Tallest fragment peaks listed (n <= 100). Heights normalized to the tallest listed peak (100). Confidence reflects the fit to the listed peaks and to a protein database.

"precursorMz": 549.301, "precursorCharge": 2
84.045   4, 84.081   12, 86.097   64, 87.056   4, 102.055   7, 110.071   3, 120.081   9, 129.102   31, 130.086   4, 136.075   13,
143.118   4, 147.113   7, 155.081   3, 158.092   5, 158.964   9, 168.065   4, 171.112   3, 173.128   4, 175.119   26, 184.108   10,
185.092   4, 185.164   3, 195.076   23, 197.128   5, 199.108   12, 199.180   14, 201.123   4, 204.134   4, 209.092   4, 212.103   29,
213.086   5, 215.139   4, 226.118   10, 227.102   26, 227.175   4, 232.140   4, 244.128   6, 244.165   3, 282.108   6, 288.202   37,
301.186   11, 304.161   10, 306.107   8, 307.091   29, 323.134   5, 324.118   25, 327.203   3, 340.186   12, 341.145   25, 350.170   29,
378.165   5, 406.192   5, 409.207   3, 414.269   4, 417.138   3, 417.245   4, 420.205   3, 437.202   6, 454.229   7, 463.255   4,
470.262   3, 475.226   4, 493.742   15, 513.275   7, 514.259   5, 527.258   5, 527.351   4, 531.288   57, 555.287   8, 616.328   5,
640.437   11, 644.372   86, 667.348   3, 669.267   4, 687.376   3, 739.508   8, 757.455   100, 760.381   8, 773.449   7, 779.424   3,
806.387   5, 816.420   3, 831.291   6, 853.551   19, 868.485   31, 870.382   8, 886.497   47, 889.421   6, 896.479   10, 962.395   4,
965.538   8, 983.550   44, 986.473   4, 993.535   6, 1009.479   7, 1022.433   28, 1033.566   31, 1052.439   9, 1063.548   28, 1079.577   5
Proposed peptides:
- NPELINELR | very high, 99%
Modifications: none
Chemical formula: C47H80N14O16
Monoisotopic mass: 1096.5877 Da
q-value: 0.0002
Observed mass: 1096.587 Da
Peak labels: 757.455: y6+; 644.372: y5+; 86.097: imm L/I; 531.288: y4+; 886.497: y7+; 983.550: y8+; 288.202: y2+; 868.485: y7-H2O+; 212.103: b2+; 175.119: y1+; 227.102: int PE; 341.145: b3+; 324.118: b3-NH3+; 195.076: b2-NH3+; 199.180: int LI-CO; 340.186: int PEL; 199.108: int PE-CO; 184.108: a2+; 965.538: y8-H2O+; 454.229: b4+; 513.275: y4-H2O+; 102.055: imm E; 437.202: b4-NH3+; 514.259: y4-NH3+; 158.092: y1-NH3+; 323.134: b3-H2O+; 417.245: y3+; 209.092: int PE-H2O; 87.056: a1+; 227.175: int LI; 84.045: imm E-H2O; 470.262: int ELIN

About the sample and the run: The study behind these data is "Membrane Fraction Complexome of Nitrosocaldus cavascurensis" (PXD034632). Sample organism: Candidatus Nitrosocaldus cavascurensis. Conditions of this sample: material: cell membrane fraction; medium: freshwater medium with 1 mM ammonium chloride and 1 mM pyruvate; setting: bioreactor batch culture at 68 °C, pH 7.0; extract: n-dodecyl-beta-D-maltoside solubilized membrane proteins, blue-native PAGE gel bands. Digest: trypsin. Source instrument: Q Exactive HF. Processing: isotope clusters collapsed and converted to charge 1; other peaks left as measured.